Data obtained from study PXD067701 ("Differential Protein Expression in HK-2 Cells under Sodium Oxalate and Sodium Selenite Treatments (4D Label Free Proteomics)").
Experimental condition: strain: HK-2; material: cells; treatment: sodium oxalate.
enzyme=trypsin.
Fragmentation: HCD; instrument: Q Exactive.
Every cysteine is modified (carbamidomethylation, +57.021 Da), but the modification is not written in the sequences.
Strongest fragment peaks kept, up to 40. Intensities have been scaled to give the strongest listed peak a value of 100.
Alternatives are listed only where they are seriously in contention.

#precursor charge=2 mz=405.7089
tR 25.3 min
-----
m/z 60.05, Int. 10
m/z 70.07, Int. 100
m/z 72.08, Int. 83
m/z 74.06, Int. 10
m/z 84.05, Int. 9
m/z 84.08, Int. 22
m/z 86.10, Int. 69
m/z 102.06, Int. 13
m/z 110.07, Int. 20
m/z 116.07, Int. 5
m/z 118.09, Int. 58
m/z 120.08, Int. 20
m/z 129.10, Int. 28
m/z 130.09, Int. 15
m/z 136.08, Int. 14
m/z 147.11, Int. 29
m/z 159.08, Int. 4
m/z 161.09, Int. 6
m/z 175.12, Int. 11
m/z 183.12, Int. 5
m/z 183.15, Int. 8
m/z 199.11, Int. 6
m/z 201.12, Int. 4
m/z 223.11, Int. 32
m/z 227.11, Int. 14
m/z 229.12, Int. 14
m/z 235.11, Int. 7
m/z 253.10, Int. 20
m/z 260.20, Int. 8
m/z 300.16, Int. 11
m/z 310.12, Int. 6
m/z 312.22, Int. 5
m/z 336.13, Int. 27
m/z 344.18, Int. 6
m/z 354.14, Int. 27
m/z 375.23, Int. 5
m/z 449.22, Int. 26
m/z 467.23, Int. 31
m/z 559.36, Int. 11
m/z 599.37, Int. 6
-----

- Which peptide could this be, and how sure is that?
  DHTIPEV
Confidence: good, 85%

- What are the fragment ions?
  70.07 = P immonium, 72.08 = V immonium, 86.10 = L/I immonium, 118.09 = y1, 467.23 = b4, 354.14 = b3, 336.13 = b3-H2O, 449.22 = b4-H2O, 110.07 = H immonium, 253.10 = b2, 227.11 = int PE, 229.12 = y2-H2O, 102.06 = E immonium, 74.06 = T immonium, 84.05 = E-H2O immonium, 344.18 = y3, 199.11 = int PE-CO

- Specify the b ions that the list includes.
  b2, b3 and b4.

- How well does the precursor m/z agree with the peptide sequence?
  The calculated m/z comes out at 405.7032, for an error of +13.9 ppm.

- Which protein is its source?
  Syntenin-1 (SDCBP, O00560), residues 292 to 298.